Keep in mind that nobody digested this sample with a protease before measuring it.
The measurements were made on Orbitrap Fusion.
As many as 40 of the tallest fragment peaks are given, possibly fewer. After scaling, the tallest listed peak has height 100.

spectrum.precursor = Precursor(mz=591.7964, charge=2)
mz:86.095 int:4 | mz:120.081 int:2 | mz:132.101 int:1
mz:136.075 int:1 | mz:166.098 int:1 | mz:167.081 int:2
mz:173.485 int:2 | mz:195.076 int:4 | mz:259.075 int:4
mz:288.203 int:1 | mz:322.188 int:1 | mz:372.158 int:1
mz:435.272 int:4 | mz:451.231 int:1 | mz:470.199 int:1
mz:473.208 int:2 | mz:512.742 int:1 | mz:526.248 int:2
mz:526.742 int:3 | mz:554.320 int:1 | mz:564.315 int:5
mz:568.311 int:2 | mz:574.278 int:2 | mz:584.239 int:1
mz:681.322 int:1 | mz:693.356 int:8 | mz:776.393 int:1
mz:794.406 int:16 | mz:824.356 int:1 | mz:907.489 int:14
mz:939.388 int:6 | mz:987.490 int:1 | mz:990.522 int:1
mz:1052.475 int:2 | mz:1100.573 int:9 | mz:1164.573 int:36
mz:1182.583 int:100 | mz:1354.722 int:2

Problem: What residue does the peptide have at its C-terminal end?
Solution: Leucine or isoleucine, L/I.

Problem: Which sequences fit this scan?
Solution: QM(ox)LTEEFRL
Reliability: near certain
Other candidates: none

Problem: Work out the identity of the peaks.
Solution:
86.095 Imm-L/I
120.081 Imm-F
132.101 y1
259.075 b2-NH3
288.203 y2
372.158 b3-NH3
435.272 y3
473.208 b4-NH3
526.248 b8++
564.315 y4
693.356 y5
776.393 y6-H2O
794.406 y6
907.489 y7
987.490 b8-CH4SO
990.522 y8-CH4SO
1182.583 precursor